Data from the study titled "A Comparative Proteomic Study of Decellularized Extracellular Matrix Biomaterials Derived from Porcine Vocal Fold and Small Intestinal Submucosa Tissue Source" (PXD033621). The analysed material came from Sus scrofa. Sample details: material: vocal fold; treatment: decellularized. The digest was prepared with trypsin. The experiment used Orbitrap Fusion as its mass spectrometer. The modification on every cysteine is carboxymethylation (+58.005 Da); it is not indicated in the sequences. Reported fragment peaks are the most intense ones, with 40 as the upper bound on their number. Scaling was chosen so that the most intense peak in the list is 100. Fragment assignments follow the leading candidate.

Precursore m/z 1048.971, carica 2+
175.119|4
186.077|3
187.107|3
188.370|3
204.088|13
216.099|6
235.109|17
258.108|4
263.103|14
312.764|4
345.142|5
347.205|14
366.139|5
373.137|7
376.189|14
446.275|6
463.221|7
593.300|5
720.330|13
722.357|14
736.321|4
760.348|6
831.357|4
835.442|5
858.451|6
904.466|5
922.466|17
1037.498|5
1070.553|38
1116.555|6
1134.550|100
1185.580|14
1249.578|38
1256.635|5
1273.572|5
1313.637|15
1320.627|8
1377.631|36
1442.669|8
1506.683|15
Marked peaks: 1134.550 y10, 1249.578 y11, 1070.553 y10-CH4SO, 1377.631 y13, 922.466 y8, 235.109 a2, 1313.637 y13-CH4SO, 1506.683 y14, 722.357 y6, 1185.580 y11-CH4SO, 347.205 y3, 376.189 b3, 263.103 b2, 720.330 b6, 1320.627 y12, 373.137 internal-EGAD, 463.221 b4, 446.275 y4, 1116.555 y10-H2O, 216.099 internal-SQ, 593.300 y5, 345.142 internal-SQE, 1037.498 y9, 904.466 y8-H2O, 835.442 y7, 258.108 internal-QE, 175.119 y1, 831.357 b8-NH3
Match: DFLSQEGADPDSIEM(ox)VATR [99%]
PTMs: oxidation on M15; Calculated mass: 2095.9368 Da; Matched intensity: 87%; Bonds covered: 16 of 18; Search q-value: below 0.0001